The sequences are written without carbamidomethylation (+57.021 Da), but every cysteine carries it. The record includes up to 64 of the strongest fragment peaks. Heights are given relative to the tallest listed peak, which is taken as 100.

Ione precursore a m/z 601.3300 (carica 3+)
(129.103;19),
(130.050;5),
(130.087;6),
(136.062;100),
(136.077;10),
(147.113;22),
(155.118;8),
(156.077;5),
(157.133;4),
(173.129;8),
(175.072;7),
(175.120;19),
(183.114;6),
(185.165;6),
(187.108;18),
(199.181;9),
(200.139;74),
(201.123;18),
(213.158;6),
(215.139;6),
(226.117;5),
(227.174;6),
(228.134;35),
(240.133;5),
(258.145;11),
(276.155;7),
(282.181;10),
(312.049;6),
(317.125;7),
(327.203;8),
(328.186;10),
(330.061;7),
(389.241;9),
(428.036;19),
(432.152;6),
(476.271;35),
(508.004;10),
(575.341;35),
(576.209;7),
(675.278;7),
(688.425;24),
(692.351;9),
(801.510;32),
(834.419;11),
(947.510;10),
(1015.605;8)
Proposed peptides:
1) NIVGSCGVDVLLVSLEK: secure
Elemental formula: C78H136N20O26S | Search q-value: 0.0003 | Observed mass: 1800.968 Da
Interpreted peaks: a2 (200.139), y5 (575.341), y4 (476.271), b2 (228.134), y7 (801.510), y6 (688.425), y1 (147.113), y1-H2O (129.103), int(SL) (201.123), int(VS) (187.108), y2-H2O (258.145), int(DVL) (328.186), y3 (389.241), int(LL-CO) (199.181), int(SL-CO) (173.129), b3 (327.203), y9 (1015.605), y2 (276.155), y1-NH3 (130.087), int(SL-H2O) (183.114), int(LL) (227.174)

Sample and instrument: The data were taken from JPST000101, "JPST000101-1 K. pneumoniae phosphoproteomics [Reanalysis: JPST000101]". Taxonomy: Klebsiella pneumoniae. Phosphoproteomics of bacteria using a phosphopeptide enrichment protocol designed to identify over 1000 phosphopeptides from a single bacterial sample, used to define serine/threonine phosphorylation motifs. Sample conditions: extract: phosphopeptide enrichment. The sample was digested using trypsin. The instrument was TripleTOF 5600.